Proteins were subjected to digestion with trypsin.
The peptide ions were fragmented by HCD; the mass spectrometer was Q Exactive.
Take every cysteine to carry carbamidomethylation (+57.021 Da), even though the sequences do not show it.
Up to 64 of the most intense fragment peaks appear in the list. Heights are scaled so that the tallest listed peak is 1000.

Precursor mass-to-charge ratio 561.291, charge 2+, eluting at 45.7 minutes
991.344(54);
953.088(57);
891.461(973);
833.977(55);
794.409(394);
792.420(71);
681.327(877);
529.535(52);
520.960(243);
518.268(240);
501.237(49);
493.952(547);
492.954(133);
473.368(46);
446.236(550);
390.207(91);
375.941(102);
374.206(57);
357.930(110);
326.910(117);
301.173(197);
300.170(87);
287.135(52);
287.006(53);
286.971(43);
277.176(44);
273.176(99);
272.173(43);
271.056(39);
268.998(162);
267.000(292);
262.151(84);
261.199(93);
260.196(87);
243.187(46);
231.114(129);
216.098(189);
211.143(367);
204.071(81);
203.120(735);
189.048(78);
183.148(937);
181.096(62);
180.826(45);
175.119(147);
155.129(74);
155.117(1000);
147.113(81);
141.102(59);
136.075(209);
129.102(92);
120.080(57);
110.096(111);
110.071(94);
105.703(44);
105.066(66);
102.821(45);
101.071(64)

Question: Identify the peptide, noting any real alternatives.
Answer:
- VMPLYQQSR 0.99

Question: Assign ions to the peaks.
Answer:
- 891.461: y7
- 183.148: internal PL-CO
- 681.327: y5
- 203.120: a2
- 446.236: y7++
- 794.409: y6
- 211.143: internal PL
- 518.268: y4
- 136.075: immonium Y
- 216.098: internal QS
- 175.119: y1
- 231.114: b2
- 390.207: y3
- 300.170: a3
- 262.151: y2
- 101.071: immonium Q
- 374.206: internal PLY
- 501.237: y4-NH3

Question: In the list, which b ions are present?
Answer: b2.

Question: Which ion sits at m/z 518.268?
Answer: For m/z 518.268, the assignment is y4: the last 4 residues (QQSR), charge 1+.

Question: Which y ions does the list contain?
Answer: y1, y2, y3, y4, y5, y6 and y7.